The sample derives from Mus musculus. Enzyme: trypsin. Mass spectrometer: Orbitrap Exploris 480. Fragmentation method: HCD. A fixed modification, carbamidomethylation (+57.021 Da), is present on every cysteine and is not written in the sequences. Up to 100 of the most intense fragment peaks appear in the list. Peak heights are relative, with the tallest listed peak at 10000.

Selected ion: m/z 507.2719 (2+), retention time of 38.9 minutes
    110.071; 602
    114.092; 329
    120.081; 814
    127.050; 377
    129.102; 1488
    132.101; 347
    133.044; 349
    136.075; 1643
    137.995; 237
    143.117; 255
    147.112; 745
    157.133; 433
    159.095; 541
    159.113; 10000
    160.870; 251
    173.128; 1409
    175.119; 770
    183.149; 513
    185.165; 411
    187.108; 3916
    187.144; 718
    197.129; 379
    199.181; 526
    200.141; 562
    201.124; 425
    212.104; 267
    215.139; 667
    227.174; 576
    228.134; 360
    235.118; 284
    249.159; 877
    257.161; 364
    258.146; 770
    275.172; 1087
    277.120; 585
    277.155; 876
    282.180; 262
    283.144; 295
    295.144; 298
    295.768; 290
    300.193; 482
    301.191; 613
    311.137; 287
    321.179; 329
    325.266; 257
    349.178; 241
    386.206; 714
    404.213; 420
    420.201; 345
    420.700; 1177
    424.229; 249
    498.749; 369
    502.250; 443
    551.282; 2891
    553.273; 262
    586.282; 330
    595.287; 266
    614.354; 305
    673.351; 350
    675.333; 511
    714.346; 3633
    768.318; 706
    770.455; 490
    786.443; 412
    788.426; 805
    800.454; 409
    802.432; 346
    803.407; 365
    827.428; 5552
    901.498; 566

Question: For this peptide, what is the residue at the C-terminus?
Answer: Lysine (K).

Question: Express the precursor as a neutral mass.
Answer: 1012.529 Da, calculated as (m/z − 1.00728) × 2.

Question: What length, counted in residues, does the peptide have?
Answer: 8 residues in total.

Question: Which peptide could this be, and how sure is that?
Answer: SVLYFEQK (99%)

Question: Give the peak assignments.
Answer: 120.08 is F immonium, 129.10 is y1-H2O, 136.08 is Y immonium, 147.11 is y1, 159.11 is a2, 187.11 is b2, 249.16 is int. LY-CO, 257.16 is y2-H2O, 258.15 is y2-NH3, 275.17 is y2, 277.12 is int. FE, 277.16 is int. LY, 282.18 is b3-H2O, 283.14 is int. YF-CO, 300.19 is b3, 311.14 is int. YF, 386.21 is y3-H2O, 404.21 is y3, 498.75 is p-NH3++, 551.28 is y4, 714.35 is y5, 827.43 is y6

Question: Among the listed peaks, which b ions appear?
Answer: b2 and b3.

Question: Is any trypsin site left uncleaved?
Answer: No.

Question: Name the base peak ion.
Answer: Ion a2 is the peak at m/z 159.113: the first 2 residues (SV), charge 1+, minus CO.

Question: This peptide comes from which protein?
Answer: Lysosomal Pro-X carboxypeptidase (Prcp, Q7TMR0), residues 47 to 54; number of other genes with the same peptide: 1.